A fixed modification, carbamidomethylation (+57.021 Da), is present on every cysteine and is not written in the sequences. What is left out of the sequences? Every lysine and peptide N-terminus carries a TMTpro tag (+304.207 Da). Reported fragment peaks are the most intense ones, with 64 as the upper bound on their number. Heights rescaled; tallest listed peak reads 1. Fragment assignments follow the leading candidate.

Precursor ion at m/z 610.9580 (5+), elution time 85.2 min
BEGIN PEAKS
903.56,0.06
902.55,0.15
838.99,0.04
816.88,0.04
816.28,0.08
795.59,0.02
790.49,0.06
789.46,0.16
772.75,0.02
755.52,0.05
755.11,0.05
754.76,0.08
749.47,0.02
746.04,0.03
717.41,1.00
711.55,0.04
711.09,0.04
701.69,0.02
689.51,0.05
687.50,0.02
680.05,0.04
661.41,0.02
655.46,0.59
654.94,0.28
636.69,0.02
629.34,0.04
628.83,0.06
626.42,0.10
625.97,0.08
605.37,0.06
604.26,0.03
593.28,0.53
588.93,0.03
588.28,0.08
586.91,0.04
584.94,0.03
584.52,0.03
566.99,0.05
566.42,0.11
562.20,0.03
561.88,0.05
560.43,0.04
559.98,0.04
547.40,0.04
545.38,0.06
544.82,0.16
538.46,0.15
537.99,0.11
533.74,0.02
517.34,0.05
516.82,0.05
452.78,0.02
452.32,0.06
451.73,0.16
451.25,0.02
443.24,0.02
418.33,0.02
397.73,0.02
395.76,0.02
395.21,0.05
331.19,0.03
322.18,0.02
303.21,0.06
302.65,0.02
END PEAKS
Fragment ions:
418.33,b(1)
451.25,y(1)
544.82,b(7) 2+
547.40,b(2)
593.28,y(10) 3+
604.26,b(3)
605.37,y(3)
626.42,y(11) 3+
655.46,y(12) 3+
661.41,b(4)
717.41,y(13) 3+
789.46,b(5)
790.49,b(5) isotope
816.28,b(16) 3+ or b(12)-H2O 2+
902.55,b(6)
903.56,b(6) isotope
Sequence: LEGGQLWSVVEFQHVKPGK, confident
Chemical formula: C123[13C]21H227N29[15N]6O36
Calculated monoisotopic mass: 3049.7535 Da
Share of listed intensity explained: 55%
Cleavages seen: 11 of 18
Source protein: Elongation factor P (efp, A0A291Q3W2)

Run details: The sample derives from Streptomyces formicae. Experimental condition: material: whole-cell biomass; medium: SFM agar; time: 5 days growth. Proteolysis was carried out with trypsin. Measured on Orbitrap Eclipse (CID). Fragment m/z values are accurate only to about 0.5.